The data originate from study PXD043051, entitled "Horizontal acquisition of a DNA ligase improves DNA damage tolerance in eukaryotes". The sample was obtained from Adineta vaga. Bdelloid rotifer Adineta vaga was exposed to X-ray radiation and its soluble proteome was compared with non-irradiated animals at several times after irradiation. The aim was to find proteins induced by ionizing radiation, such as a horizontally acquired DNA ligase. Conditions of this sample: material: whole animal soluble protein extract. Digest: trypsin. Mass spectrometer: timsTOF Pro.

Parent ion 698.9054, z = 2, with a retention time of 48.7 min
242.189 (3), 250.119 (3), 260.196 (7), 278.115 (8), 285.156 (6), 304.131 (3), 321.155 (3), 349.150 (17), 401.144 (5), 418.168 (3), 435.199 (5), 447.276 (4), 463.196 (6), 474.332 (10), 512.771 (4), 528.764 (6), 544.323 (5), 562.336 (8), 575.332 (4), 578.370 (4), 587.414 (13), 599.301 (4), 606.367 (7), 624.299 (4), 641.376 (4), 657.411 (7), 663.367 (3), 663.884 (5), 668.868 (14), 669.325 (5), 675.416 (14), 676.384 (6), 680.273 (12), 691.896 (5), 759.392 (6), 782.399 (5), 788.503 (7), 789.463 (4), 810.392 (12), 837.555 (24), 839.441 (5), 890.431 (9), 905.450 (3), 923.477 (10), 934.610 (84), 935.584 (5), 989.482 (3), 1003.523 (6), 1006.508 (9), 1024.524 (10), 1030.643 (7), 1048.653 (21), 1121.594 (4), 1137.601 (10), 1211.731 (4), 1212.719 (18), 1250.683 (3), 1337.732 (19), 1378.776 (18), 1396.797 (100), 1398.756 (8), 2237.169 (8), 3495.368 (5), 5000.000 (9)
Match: ANYNPHLLTILK
P(correct): 99%
Alternative assignments: none close
Modifications: none; Monoisotopic mass: 1395.7874 Da; Mass error: +6.3 ppm; Matched intensity: 65%; Backbone bonds with an ion: 9 of 11; Stretches of unproven order: A1-N2, H6-L7
Assignments:
  242.19 y2-H2O
  250.12 int. NY-CO
  260.20 y2
  278.12 int. NY
  321.16 a3
  349.15 b3
  435.20 a4
  463.20 b4
  474.33 y4
  512.77 b9 2+
  562.34 int. PHLLT
  587.41 y5
  606.37 y10 2+
  675.42 int. PHLLTI
  680.27 b6-NH3
  782.40 a7
  810.39 b7
  837.56 y7
  905.45 b8-H2O
  923.48 b8
  934.61 y8
  1006.51 b9-H2O
  1024.52 b9
  1030.64 y9-H2O
  1048.65 y9
  1137.60 b10
  1211.73 y10
  1250.68 b11
  1396.80 precursor